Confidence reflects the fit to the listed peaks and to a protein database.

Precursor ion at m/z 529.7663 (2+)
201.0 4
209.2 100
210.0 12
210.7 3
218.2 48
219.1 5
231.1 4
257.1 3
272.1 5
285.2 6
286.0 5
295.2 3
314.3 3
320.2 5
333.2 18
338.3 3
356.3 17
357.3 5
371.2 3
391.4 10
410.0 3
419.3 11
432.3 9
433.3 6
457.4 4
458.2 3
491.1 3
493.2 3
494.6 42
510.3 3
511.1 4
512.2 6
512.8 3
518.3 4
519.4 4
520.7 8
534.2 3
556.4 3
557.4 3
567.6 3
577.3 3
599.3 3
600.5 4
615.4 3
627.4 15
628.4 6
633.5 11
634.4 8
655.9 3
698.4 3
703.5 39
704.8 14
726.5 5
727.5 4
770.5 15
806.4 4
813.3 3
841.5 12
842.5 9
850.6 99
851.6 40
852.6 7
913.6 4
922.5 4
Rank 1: AHFGDVVDAK
Chance of being right: 99%
Formula: C47H71N13O15 | Calculated monoisotopic mass: 1057.5193 Da | Error: -1.1 ppm | Bonds covered: 6 of 9 | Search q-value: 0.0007 | Order not shown by the fragments: G4-V6, A9-K10
Peak identities:
b2 209.2
y2 218.2
y3 333.2
b3-H2O 338.3
b3 356.3
b3 M+1 357.3
y4 432.3
y9 2+ 494.6
b5-H2O 510.3
precursor-H2O 2+ 520.7
b6 627.4
y7 703.5
b7 726.5
b8 841.5
y8 850.6
y8 M+1 851.6

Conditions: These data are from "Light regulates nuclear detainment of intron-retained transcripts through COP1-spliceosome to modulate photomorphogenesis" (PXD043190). Source organism: Arabidopsis thaliana. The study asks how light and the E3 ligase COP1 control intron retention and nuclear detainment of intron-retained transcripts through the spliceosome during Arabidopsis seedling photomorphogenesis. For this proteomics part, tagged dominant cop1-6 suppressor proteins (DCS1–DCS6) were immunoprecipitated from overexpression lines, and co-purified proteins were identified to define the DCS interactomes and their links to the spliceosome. The sample: genotype: DCS4 overexpression (Flag tag); treatment: immunoprecipitation bait DCS4 (Flag tag). Cleavage enzyme: trypsin. Instrument: Orbitrap Fusion; fragmentation: HCD. Fragment m/z values are accurate only to about 0.5.